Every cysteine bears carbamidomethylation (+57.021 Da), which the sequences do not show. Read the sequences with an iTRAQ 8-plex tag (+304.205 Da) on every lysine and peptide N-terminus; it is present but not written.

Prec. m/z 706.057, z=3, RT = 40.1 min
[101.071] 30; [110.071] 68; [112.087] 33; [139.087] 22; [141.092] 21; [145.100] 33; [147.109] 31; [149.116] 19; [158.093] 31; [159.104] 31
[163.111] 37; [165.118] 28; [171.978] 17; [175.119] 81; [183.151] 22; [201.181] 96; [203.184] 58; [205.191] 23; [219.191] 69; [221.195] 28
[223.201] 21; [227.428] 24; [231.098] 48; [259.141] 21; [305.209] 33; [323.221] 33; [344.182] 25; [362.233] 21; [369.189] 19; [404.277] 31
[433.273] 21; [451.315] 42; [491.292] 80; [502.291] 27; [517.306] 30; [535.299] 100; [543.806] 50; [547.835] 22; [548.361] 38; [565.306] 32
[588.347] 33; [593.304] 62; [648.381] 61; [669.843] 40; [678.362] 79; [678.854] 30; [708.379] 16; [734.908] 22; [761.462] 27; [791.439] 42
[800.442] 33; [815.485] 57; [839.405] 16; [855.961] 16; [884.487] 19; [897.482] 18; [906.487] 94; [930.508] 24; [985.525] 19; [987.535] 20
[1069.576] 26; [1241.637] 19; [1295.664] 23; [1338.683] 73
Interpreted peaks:
y1+	175.12
y4+	517.31
y5+	588.35
y7+	815.49
y8+	930.51
y9++	543.81
y12++	678.36
y13++	734.91
y14++	791.44
y15++	855.96
b2+	535.30
b3+	648.38
b4+	761.46
b10++	708.38
b12++	800.44
y1-NH3+	158.09
y2-NH3+	259.14
y9-NH3+	1069.58
y11-NH3+	1241.64
y12-NH3+	1338.68
y12-NH3++	669.84
imm(Q)	101.07
imm(R-NH3)	112.09
Shortlist:
- TELLPGDRDNLAIQTR: secure
Theoretical neutral mass: 2115.1591 Da; Matched intensity: 40%; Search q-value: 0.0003; Measured neutral mass: 2115.149 Da; Residues whose order the peaks leave open: P5-D7, I13-T15

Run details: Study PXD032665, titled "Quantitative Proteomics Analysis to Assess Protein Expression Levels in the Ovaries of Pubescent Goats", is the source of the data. In terms of species, the sample is from Capra hircus. Experimental condition: strain: Anhui white goat; material: ovary; itraq mix: prepubertal and pubertal ovaries. The protease here was trypsin. Recorded on Q Exactive HF.